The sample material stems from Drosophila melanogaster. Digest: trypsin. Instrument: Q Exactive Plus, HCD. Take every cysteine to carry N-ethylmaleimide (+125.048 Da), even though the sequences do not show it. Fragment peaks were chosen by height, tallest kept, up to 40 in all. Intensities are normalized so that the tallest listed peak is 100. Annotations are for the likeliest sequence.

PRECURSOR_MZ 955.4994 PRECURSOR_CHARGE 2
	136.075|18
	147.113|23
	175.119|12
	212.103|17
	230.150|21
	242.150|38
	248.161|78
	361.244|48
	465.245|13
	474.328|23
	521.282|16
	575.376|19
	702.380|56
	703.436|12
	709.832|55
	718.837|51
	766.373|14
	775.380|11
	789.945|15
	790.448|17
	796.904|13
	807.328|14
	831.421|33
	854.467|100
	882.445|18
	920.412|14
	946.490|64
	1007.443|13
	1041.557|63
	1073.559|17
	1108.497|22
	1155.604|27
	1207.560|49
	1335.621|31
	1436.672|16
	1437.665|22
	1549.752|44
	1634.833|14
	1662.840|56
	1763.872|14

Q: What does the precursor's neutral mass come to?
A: Neutral mass = 2 × (m/z − 1.00728) = 1908.984 Da.

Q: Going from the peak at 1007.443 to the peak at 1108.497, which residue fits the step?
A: The match is threonine (T): gap 101.054, residue mass 101.048.

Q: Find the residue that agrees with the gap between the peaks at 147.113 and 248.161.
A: The two peaks differ by 101.048; this matches threonine (T), residue mass 101.048.

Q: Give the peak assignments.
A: y1 +K (147.113); y2 +T (248.161); y3 +L (361.244); y4 +L (474.328); y5 +T (575.376); y6 +Q (703.436); y14++ (789.945); y15++ +E (854.467); b7 (807.328); b8 +L (920.412); b9 +S (1007.443); b10 +T (1108.497); b11 +V (1207.560); b12 +Q (1335.621); b13 +T (1436.672); b13++ (718.837); b14 +L (1549.752); b14++ (775.380); b15 +L (1662.840); b16 +T (1763.872); b16++ (882.445); y2-H2O (230.150); b13-H2O++ (709.832); b14-H2O++ (766.373); a15 (1634.833); prec-H2O++ (946.490); y14++ iso1 (790.448); b13 iso1 (1437.665)

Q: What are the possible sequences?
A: SDEFGRDLSTVQTLLTK
Certainty: 0.99

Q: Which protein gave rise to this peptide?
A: Spectrin alpha chain (alpha-Spec, P13395), residues 1949 to 1965.